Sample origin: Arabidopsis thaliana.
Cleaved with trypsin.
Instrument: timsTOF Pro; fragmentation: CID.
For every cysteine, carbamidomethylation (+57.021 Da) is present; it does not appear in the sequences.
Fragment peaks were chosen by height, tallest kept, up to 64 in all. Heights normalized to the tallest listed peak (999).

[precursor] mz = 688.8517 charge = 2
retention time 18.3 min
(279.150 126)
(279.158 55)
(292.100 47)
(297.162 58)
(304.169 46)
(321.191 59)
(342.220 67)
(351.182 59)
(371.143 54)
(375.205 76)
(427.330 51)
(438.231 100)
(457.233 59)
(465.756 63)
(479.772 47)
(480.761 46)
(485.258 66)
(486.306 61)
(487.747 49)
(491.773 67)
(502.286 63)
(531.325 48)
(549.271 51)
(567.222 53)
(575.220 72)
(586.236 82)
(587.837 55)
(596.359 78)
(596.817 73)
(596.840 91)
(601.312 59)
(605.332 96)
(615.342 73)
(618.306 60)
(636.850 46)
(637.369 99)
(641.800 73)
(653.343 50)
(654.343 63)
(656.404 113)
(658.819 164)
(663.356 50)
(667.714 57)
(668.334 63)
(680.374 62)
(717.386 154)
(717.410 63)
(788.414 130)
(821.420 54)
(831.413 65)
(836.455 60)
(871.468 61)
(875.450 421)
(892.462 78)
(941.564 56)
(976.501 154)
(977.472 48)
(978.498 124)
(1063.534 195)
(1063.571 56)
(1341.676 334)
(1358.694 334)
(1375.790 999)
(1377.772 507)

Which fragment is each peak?
375.205 y3 +EAR
717.386 y6 +WGV
788.414 y7 +A
875.450 y8 +S
438.231 y8 2+
976.501 y9 +T
1063.534 y10 +S
653.343 y12 2+ +NK
297.162 b3-NH3

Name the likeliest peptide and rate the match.
ANKSTSAWGVEAR
How sure: near certain

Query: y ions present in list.
y3, y6, y7, y8, y9, y10 and y12.

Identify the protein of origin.
Asparagine synthetase [glutamine-hydrolyzing] 2 (ASN2, Q9LV77), residues 383 to 395; it is shared, with other genes numbering 4.

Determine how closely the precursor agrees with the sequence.
Calculated m/z 688.8495 implies an error of +3.2 ppm.